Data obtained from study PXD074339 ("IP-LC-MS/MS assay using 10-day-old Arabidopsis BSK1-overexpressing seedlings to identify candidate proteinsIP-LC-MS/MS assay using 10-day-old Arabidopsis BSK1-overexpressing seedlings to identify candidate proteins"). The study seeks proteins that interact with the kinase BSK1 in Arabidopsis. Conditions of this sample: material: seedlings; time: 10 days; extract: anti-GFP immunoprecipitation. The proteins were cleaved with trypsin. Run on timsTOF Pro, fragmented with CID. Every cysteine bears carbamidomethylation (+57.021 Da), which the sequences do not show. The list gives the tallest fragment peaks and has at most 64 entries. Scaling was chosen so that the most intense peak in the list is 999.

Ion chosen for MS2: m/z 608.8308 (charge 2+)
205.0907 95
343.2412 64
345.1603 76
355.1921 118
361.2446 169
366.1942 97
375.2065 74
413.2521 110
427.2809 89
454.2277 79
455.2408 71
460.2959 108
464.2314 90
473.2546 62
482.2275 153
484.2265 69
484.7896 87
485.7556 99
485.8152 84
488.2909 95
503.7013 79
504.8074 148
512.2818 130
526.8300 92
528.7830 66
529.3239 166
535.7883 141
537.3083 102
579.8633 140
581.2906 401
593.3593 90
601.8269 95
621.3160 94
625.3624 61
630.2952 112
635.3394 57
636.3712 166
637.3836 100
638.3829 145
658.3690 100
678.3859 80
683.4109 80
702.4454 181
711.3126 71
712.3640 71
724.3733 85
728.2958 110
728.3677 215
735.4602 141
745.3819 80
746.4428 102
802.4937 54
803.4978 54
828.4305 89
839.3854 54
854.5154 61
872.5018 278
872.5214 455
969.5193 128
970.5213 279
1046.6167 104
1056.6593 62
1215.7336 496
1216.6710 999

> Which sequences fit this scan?
* CALHVFQLTK (prob. 99%)

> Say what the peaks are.
y3	361.24
y5	636.37
y7	872.50
b3	345.16
b4	482.23
b5	581.29
b6	728.37
y8-17(2+)	484.79
b7-17	839.39
a4	454.23

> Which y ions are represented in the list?
y3, y5 and y7.

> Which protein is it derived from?
Protein ILITYHIA (ILA, F4I893), residues 2648 to 2657 (shared; other genes: 4).

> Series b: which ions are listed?
b3, b4, b5 and b6.

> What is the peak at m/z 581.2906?
That peak, m/z 581.2906, is b5: the first 5 residues (CALHV), charge 1+.